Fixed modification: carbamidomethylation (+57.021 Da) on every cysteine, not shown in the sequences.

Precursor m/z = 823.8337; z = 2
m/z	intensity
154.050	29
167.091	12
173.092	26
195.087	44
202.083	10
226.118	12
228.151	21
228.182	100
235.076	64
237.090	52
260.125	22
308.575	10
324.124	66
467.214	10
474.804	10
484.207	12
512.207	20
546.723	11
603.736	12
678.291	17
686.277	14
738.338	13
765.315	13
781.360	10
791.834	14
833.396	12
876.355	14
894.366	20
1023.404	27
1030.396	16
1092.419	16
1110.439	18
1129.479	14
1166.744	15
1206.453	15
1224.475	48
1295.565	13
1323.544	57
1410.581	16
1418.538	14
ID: GHPQEESEESNVSM[Oxidation]A
How sure: 99%
Also possible: nothing close
Modifications: oxidation on M14
Formula: C64H99N19O30S
Theoretical neutral mass: 1645.6526 Da
Precursor mass error: +0.2 ppm
Matched intensity: 68%
Backbone bonds with an ion: 9 of 14
Protein match: Secretogranin-1 (CHGB, P05060)
Residues: 305-319
Precursor neutral mass: 1645.653 Da
Stretches of unproven order: G1-H2, P3-E6, M14-A15
Matched peaks:
mz,ion
324.12,y3
235.08,int(SM[Oxidation])
1323.54,b12
237.09,y2
1224.48,b11
195.09,b2
1023.40,b9
173.09,y2-CH4SO
260.13,y3-CH4SO
512.21,b9²⁺
894.37,b8
1110.44,b10
678.29,b6
1092.42,b10-H2O
1410.58,b13
1206.45,b11-H2O
791.83,prec-CH4SO²⁺
876.36,b8-H2O
765.32,b7
484.21,int(PQEE)
167.09,a2
603.74,b11-H2O²⁺
226.12,int(PQ)
546.72,b10-H2O²⁺
202.08,int(SN)

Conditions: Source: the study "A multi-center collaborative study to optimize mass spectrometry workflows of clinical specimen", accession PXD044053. The sample comes from Homo sapiens. The proteins had been digested by trypsin. Fragmentation was carried out by HCD.